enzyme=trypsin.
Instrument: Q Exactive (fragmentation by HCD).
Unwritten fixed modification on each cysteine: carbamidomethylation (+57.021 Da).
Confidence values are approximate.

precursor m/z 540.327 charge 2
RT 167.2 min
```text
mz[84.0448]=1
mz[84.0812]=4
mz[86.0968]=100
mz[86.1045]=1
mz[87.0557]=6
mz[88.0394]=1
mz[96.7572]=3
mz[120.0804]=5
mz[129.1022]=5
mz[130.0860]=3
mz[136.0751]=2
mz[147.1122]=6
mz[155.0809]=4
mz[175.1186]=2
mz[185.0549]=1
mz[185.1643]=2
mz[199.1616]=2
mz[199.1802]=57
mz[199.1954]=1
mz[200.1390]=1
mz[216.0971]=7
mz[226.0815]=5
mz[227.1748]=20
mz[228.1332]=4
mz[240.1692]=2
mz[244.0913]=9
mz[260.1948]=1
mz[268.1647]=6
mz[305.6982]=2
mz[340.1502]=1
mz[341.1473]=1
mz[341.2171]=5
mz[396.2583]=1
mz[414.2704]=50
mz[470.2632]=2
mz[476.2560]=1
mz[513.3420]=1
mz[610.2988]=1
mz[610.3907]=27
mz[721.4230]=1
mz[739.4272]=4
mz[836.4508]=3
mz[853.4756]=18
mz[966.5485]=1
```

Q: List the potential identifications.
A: LLNEPVPGIK, probability 99%

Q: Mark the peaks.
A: imm E-H2O = 84.0448 | imm K-NH3 = 84.0812 | imm L/I = 86.0968 | imm N = 87.0557 | y(1)-H2O = 129.1022 | y(1)-NH3 = 130.0860 | y(1) = 147.1122 | internal PG = 155.0809 | a(2) = 199.1802 | internal LN-CO = 200.1390 | internal NE-CO = 216.0971 | internal NE-H2O = 226.0815 | b(2) = 227.1748 | internal LN = 228.1332 | internal NE = 244.0913 | y(2) = 260.1948 | internal PGI = 268.1647 | y(6)²⁺ = 305.6982 | internal NEP = 341.1473 | b(3) = 341.2171 | y(4)-H2O = 396.2583 | y(4) = 414.2704 | b(4) = 470.2632 | y(5) = 513.3420 | y(6) = 610.3907 | y(7)-H2O = 721.4230 | y(7) = 739.4272 | y(8)-NH3 = 836.4508 | y(8) = 853.4756 | y(9) = 966.5485